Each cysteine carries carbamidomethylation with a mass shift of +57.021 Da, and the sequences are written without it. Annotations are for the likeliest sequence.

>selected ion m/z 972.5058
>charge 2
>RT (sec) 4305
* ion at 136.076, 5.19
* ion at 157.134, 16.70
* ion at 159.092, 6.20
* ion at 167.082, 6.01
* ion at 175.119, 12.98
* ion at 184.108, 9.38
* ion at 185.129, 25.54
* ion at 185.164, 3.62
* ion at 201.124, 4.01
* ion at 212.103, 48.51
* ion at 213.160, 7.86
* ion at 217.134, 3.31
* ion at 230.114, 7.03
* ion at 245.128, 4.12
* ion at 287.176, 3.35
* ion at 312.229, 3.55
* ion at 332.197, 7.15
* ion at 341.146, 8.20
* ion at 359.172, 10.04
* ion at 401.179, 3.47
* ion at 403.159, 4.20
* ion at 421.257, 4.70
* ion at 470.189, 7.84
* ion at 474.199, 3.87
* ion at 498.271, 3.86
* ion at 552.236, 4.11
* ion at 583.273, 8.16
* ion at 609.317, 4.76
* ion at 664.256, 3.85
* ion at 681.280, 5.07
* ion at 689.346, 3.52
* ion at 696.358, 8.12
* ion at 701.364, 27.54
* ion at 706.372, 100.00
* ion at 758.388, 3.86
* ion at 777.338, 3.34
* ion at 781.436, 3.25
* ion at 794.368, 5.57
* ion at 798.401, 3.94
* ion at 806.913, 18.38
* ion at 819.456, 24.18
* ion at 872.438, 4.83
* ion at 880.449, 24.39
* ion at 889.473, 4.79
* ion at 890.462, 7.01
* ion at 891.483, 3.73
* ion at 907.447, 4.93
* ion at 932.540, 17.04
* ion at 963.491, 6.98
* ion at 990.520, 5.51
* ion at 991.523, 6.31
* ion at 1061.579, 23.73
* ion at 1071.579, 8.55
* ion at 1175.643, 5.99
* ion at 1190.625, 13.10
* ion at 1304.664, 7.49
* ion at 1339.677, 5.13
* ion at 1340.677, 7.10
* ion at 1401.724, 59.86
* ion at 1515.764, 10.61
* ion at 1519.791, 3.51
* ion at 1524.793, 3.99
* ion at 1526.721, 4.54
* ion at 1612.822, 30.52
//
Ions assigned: y1 +R (175.119); y3 +FV (421.257); y5 +GM (609.317); y6 +P (706.372); y7 +L (819.456); y8 +L (932.540); y9 +E (1061.579); y10 +E (1190.625); y11 +N (1304.664); y12 +P (1401.724); y12 2+ (701.364); y13 +N (1515.764); y13 2+ (758.388); y14 +P (1612.822); y14 2+ (806.913); y15 2+ +F (880.449); b2 +AI (185.129); b3 +F (332.197); y6-NH3 (689.346); y14-NH3 2+ (798.401); a2 (157.134); internal PN-CO (184.108); internal PN (212.103); internal FP-CO (217.134); internal FP (245.128); internal PNE (341.146); internal FPN (359.172); internal PNEE (470.189); internal PNPNE (552.236); internal PNEEL (583.273); internal PNPNEE (681.280); internal PNEELL (696.358)
Match: AIFPNPNEELLPGMFVR
Estimated confidence: very high
Precursor mass error: -0.2 ppm
Matched intensity: 78%
Bonds covered: 13 of 16
Protein's organism: Photorhabdus laumondii

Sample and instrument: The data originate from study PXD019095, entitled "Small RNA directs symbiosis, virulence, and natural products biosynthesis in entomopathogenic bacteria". The sample material stems from Photorhabdus laumondii. Enzyme: trypsin. The experiment used Q Exactive as its mass spectrometer.